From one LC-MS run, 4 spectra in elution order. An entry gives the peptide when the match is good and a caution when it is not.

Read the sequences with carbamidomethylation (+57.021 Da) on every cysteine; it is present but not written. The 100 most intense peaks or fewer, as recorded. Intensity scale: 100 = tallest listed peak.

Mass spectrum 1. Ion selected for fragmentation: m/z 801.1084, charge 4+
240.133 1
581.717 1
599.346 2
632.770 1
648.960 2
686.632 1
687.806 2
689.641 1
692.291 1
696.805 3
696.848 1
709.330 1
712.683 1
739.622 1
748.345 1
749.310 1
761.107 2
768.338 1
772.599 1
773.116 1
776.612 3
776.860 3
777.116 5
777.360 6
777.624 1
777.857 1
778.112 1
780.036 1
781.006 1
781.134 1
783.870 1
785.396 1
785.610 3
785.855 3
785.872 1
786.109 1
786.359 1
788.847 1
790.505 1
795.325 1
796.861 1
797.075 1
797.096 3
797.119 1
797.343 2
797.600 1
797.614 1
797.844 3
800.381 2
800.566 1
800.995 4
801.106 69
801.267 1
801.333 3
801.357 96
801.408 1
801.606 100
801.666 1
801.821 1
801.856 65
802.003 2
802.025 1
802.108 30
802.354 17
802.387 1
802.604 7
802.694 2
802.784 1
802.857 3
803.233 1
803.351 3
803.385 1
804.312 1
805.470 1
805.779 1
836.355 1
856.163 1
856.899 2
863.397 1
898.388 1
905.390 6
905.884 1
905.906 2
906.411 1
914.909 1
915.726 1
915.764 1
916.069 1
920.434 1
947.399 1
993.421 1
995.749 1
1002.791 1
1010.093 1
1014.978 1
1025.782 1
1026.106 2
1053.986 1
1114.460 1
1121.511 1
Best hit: KAEESM(ox)GIGSEEKPGTGRDEAEMS(ph)PVVER (85%); alternatively another sequence or form (15%)
Chemical formula: C126H210N37O54PS2
Species: Homo sapiens
Measured neutral mass: 3200.404 Da
Fragment ions:
y5: 599.35
y16++: 905.39
y18+++: 689.64
b6: 692.29
b7: 749.31
b12++: 632.77
b13++: 696.81
y6-H2O: 748.35
y21-H3PO4++: 1121.51
b13-H2O++: 687.81
parent-H3PO4++++: 776.61
parent-NH3++++: 796.86
parent++++: 801.11
parent-H3PO4++++ 13C: 776.86
parent-H3PO4++++ 13C2: 777.12
parent-H3PO4++++ 13C3: 777.36
parent++++ 13C: 801.36
parent++++ 13C2: 801.61
parent++++ 13C3: 801.86
y16++ 13C: 905.88

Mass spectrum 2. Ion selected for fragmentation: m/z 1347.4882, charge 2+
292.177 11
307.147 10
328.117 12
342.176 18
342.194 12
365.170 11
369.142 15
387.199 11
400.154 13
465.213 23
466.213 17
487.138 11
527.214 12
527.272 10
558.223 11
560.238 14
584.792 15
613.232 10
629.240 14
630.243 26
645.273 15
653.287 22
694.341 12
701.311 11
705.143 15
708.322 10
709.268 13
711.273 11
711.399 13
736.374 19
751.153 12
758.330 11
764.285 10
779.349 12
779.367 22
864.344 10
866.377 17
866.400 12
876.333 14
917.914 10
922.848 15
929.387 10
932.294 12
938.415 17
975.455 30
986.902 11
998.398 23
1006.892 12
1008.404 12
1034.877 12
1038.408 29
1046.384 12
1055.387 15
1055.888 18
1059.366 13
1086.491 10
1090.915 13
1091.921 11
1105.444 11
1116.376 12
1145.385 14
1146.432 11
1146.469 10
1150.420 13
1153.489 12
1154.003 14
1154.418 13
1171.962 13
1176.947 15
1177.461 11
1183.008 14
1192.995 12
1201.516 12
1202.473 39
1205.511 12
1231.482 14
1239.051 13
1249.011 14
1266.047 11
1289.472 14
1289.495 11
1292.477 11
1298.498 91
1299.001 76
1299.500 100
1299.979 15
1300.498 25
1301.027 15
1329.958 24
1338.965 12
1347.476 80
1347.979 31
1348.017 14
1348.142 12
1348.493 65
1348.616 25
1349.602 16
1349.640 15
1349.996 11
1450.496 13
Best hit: APETDDS(ph)FSDVDCHSNQEDTGCK (45%); alternatively APETDDSFS(ph)DVDCHSNQEDTGCK (30%); alternatively APETDDSFSDVDCHS(ph)NQEDTGCK (5%); alternatively APET(ph)DDSFSDVDCHSNQEDTGCK (5%)
Too few site-determining ions to place the modification firmly.
Species: Homo sapiens
Measured neutral mass: 2692.962 Da
Fragment ions (first sequence):
y2: 307.15
y4: 465.21
y6: 709.27
y9: 1038.41
y15++: 876.33
b6: 629.24
b10: 1145.39
b11-H3PO4: 1146.47
parent-H3PO4++: 1298.50
parent-NH3++: 1338.97
parent++: 1347.48
parent-H3PO4++ 13C: 1299.00
parent-H3PO4++ 13C2: 1299.50
parent++ 13C: 1347.98

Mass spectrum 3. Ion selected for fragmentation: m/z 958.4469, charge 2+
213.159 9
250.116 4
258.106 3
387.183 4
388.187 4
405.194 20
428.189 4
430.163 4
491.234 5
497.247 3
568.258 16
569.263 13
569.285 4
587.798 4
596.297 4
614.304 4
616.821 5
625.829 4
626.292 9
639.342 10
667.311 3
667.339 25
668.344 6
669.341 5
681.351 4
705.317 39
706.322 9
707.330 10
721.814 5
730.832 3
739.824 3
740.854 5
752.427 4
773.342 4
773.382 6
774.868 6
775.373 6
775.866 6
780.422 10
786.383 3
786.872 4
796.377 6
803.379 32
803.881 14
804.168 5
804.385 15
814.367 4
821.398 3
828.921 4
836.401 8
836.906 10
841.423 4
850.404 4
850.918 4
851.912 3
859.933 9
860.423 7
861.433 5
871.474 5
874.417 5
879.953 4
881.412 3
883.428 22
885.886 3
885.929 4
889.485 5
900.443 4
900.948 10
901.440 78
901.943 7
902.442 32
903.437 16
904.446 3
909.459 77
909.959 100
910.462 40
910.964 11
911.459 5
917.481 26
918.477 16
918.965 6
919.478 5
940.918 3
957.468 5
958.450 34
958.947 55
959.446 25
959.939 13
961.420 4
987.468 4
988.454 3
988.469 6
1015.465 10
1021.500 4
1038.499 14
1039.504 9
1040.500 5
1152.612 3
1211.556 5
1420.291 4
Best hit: VLGS(ph)QEALHPVHYEEK (99%)
Chemical formula: C82H127N22O29P
Species: Homo sapiens
Measured neutral mass: 1914.879 Da
Fragment ions:
y3: 405.19
y4: 568.26
y5: 705.32
y7: 901.44
y8: 1038.50
b2: 213.16
b9: 1015.47
b11: 1211.56
y3-H2O: 387.18
y6-H2O: 786.38
y7-H2O: 883.43
y13-H3PO4++: 774.87
y14-H3PO4++: 803.38
y15-H3PO4++: 859.93
b6-H3PO4: 596.30
b7-H3PO4: 667.34
b8-H3PO4: 780.42
b9-H3PO4: 917.48
b12-H3PO4++: 625.83
b15-H3PO4++: 836.40
a9: 987.47
parent-H3PO4++: 909.46
parent++: 958.45
int(QE): 258.11
int(PVHY): 497.25
int(PVHYE): 626.29
b7-H3PO4 13C: 668.34
y5 13C: 706.32
y13-H3PO4++ 13C: 775.37
y14-H3PO4++ 13C: 803.88
y14-H3PO4++ 13C2: 804.39
b15-H3PO4++ 13C: 836.91
y7 13C: 902.44
parent-H3PO4++ 13C: 909.96
parent-H3PO4++ 13C2: 910.46
parent-H3PO4++ 13C3: 910.96
b9-H3PO4 13C: 918.48
b9-H3PO4 13C2: 919.48
parent++ 13C: 958.95
parent++ 13C2: 959.45
parent++ 13C3: 959.94
y8 13C: 1039.50
y8 13C2: 1040.50

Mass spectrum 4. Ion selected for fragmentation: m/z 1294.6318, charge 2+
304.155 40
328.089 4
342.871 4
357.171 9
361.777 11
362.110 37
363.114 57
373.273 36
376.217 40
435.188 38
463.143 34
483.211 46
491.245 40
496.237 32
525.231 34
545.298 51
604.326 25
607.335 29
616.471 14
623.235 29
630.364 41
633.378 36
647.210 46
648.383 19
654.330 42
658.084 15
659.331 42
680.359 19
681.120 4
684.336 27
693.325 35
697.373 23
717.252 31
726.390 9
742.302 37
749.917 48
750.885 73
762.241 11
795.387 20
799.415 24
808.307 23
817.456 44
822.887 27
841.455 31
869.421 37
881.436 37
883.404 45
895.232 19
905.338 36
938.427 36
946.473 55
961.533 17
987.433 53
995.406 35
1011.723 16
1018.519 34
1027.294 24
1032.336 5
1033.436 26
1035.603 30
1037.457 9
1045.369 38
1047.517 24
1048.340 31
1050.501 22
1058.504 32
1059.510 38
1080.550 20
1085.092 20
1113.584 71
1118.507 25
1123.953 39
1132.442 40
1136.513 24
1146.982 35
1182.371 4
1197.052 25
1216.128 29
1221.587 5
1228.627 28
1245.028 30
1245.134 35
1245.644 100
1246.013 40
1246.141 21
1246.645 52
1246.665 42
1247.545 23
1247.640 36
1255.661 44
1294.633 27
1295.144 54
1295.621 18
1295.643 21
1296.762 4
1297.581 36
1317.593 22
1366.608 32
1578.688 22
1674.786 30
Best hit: S(ph)PRPTSAPAITQGQVAEGGVLDASAK (90%)
Chemical formula: C106H179N32O41P
Species: Homo sapiens
Measured neutral mass: 2587.249 Da
Fragment ions:
y4: 376.22
y5: 491.25
y6: 604.33
y9: 817.46
y10: 946.47
b10: 1058.50
b25++: 1221.59
y9-H2O: 799.42
b13-H3PO4: 1246.67
parent-H3PO4++: 1245.64
parent++: 1294.63
b10 13C: 1059.51
parent-H3PO4++ 13C: 1246.14
parent-H3PO4++ 13C2: 1246.65
parent++ 13C: 1295.14
parent++ 13C2: 1295.64

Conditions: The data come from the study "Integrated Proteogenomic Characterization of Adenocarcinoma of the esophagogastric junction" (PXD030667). The sample under study is from Homo sapiens. Proteogenomic study of adenocarcinoma of the esophagogastric junction (AEG), profiling the proteome and phosphoproteome of tumor tissues and paired normal adjacent tissues from 103 untreated patients. Tumor versus normal differences and proteomic subtypes of tumors were examined. Digestion enzyme: trypsin. Tandem mass spectra were obtained on autoflex.